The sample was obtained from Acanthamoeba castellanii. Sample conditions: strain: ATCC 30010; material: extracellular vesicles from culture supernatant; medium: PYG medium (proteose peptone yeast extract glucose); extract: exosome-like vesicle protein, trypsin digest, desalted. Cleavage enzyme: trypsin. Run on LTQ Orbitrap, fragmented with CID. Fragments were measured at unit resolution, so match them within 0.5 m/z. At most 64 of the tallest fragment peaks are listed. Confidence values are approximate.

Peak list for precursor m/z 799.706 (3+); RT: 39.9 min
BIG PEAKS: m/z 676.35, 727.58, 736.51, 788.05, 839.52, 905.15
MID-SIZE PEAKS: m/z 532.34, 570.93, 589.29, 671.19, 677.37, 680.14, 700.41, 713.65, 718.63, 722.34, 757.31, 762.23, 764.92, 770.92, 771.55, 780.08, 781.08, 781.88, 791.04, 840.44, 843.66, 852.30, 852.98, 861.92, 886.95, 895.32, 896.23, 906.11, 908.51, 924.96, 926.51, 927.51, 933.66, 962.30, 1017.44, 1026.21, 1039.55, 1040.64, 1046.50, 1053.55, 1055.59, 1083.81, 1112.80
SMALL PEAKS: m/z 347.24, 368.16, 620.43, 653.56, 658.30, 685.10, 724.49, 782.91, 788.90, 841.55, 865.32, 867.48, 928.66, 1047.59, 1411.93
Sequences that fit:
#1 SSLPNRPDDAGFTLSYSGGQDGR, near certain
Elemental formula: C100H153N31O38
Calculated monoisotopic mass: 2396.0993 Da
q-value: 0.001
Species: Acanthamoeba castellanii
Termini: one end was not made by the enzyme
Ions assigned:
347.24,y3
532.34,y5
570.93,y11^2
589.29,y6
620.43,b12-H2O^2
658.30,y7-H2O
676.35,y7
677.37,y7 isotope
680.14,b13^2
724.49,a7
727.58,b14-H2O^2
736.51,b14^2
770.92,y22^3 or b15-H2O^2
780.08,b15^2
839.52,y8
840.44,y8 isotope
867.48,b8
896.23,b17-H2O^2
905.15,b17^2
908.51,y9-H2O
926.51,y9
933.66,b18^2
962.30,b19^2
1026.21,b20^2
1039.55,y10
1040.64,y10 isotope
1053.55,b10
1055.59,y20^2
1083.81,b21^2